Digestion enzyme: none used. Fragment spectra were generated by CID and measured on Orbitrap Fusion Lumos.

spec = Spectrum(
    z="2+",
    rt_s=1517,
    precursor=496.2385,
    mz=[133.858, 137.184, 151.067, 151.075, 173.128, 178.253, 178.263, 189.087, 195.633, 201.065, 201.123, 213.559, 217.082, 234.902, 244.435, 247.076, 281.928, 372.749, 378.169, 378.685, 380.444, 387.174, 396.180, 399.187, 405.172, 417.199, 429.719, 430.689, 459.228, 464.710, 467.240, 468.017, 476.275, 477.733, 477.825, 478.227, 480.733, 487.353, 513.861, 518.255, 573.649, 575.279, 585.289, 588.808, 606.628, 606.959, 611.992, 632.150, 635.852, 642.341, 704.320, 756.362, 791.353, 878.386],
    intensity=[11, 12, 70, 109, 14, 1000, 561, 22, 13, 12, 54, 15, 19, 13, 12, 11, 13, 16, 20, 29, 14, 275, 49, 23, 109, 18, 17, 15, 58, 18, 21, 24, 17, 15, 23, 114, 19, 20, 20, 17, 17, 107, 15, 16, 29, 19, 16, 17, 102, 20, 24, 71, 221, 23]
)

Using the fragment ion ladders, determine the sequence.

The neutral mass of the precursor (m/z 496.2385, 2+) is 990.462 Da.

Here is the y series, read from the C-terminus and starting from water plus a proton (19.018):
y ion 405.172: +386.154 = an unread stretch
y ion 518.255: +113.083 = L/I
y ion 575.279: +57.024 = G
y ion 704.320: +129.041 = E
y ion 791.353: +87.033 = S
y ion 878.386: +87.033 = S
The gap from the last y ion to the whole peptide (MH+) is 113.08, which corresponds to L/I

b series, read from the N-terminus, starting from a proton (1.007):
b2 201.123: +200.116 = a mass that would fit L/I + S, or T + V
b4 417.199: +216.076 = a mass that would fit C + L/I, or D + T, or E + S

These singly charged ions give only part of the sequence: LSSEGL{386.154}. I and L are not distinguished.

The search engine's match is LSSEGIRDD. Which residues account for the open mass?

The gap of 386.154 is RDD, calculated 386.155.
Its calculated mass is 990.462 Da, and the precursor gives 990.462.

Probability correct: 0.99
Peaks accounted for:
- 387.174: y7-H2O++
- 791.353: y7
- 405.172: y3
- 575.279: y5
- 201.123: b2
- 396.180: y7++
- 704.320: y6
- 399.187: b4-H2O
- 878.386: y8
- 417.199: b4
- 429.719: b8++
- 518.255: y4
- 430.689: y8-H2O++
- 173.128: a2